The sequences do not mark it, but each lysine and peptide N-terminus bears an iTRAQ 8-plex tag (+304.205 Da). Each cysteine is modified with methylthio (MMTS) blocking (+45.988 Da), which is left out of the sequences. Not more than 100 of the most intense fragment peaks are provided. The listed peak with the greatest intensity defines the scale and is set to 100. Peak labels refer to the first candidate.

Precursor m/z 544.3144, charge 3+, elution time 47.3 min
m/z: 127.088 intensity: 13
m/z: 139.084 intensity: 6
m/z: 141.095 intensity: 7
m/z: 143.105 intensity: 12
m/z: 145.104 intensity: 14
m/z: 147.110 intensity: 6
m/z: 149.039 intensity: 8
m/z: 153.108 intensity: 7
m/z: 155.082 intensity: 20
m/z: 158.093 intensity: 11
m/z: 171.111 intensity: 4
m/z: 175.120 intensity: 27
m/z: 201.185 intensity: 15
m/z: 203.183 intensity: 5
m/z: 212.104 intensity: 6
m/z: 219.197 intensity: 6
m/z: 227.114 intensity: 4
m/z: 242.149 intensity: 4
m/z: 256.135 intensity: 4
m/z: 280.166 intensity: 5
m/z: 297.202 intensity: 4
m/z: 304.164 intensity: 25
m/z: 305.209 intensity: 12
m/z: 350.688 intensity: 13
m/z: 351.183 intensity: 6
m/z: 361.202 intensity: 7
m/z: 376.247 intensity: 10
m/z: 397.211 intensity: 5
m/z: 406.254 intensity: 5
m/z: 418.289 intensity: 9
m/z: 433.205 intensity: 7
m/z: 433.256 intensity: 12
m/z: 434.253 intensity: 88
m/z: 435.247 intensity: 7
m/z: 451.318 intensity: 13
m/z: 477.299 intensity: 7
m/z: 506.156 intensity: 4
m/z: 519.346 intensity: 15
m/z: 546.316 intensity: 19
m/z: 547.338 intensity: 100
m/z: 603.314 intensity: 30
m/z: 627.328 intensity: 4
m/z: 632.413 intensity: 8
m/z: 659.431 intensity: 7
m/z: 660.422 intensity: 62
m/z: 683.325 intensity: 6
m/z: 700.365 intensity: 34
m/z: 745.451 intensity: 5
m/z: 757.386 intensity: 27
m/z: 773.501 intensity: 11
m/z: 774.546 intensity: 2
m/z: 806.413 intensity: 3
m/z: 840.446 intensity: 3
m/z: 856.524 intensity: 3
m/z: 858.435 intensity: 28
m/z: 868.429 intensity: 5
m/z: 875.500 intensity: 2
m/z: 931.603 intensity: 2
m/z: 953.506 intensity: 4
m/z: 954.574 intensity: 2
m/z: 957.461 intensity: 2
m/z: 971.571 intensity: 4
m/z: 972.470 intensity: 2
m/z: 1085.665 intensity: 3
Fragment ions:
- 175.120: y1
- 304.164: y2
- 433.205: y3
- 603.314: y5
- 700.365: y6
- 350.688: y6++
- 757.386: y7
- 858.435: y8
- 434.253: b1
- 547.338: b2
- 660.422: b3
- 773.501: b4
- 1085.665: b8
- 158.093: y1-NH3
- 683.325: y6-NH3
- 953.506: y9-H2O
- 406.254: a1
- 519.346: a2
- 127.088: internal GP-CO
- 155.082: internal GP
- 212.104: internal GPG
- 397.211: internal PGLE
Candidates: {"ELLLTGPGLEER": "99%"}
Modifications: only the fixed ones | Error: -1.9 ppm | Cleavages seen: 11 of 11 | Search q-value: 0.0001 | Source protein: Leucine-rich repeat-containing protein 47 (LRRC47, Q8N1G4)

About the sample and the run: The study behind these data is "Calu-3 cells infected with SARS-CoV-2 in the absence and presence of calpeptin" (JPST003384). The sample was taken from Homo sapiens. Sample details: strain: Calu-3; material: cells. For digestion, trypsin was used. The mass spectrometer was TripleTOF 5600.